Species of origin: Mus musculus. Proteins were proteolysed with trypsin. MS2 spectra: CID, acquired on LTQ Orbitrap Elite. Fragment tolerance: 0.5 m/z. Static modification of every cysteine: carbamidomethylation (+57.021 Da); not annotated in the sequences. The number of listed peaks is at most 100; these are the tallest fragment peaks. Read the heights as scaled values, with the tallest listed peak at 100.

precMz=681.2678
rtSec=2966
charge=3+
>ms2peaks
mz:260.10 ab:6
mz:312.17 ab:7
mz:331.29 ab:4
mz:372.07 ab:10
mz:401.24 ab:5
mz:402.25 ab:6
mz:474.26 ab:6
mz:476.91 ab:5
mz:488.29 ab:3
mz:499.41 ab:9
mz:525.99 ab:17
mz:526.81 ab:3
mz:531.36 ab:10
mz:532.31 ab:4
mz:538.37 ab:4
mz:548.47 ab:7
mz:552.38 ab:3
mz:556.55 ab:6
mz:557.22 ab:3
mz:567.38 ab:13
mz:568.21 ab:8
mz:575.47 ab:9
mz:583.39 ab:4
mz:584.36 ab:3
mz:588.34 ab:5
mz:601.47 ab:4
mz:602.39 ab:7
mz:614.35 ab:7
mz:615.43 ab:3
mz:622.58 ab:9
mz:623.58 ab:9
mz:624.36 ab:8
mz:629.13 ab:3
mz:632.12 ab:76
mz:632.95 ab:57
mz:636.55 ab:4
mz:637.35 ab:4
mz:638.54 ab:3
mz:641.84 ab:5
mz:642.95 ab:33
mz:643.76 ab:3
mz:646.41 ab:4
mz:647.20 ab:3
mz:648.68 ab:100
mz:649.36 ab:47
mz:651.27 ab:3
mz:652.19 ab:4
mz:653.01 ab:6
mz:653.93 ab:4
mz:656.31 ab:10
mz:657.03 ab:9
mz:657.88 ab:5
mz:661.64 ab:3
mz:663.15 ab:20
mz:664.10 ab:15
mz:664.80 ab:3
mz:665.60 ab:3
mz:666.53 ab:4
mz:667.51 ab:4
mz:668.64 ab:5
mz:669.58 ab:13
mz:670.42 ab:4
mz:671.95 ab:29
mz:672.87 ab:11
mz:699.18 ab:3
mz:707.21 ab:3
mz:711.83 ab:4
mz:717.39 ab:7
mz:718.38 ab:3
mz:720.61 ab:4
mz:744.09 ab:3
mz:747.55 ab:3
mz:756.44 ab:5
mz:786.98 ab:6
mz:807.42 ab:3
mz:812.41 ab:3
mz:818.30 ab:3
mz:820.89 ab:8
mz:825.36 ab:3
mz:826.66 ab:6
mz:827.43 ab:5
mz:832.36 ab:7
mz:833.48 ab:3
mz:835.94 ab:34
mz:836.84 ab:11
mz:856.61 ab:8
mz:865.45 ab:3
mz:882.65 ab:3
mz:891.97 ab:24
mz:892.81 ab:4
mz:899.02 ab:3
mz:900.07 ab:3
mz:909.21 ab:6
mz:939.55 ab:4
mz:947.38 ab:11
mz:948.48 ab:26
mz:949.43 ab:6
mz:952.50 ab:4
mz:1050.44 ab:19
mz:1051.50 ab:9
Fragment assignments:
260.10  y2 +LK
331.29  y3 +A
402.25  y4 +A
531.36  y5 +E
602.39  y6 +A
717.39  y7 +D
832.36  y8 +D
947.38  y9 +D
567.38  y11++ +GE
632.12  y12++ +E
835.94  y16++
372.07  b3 +DQQ
909.21  b8
663.15  b12++
820.89  b15++ +DAE
891.97  b17++ +AA
948.48  b18++ +L
499.41  b10-H3PO4++
671.95  b13-H3PO4++
648.68  prec-H3PO4+++
532.31  y5 13C
718.38  y7 13C
833.48  y8 13C
Proposed sequence: DQQPS(+79.97)GSEGEDDDAEAALK [0.70]; alternatively DQQPSGS(+79.97)EGEDDDAEAALK [0.30]
Too few site-determining ions to place the modification firmly.
Protein match: THUMP domain-containing protein 1 (Thumpd1, Q99J36) | Observed mass: 2040.782 Da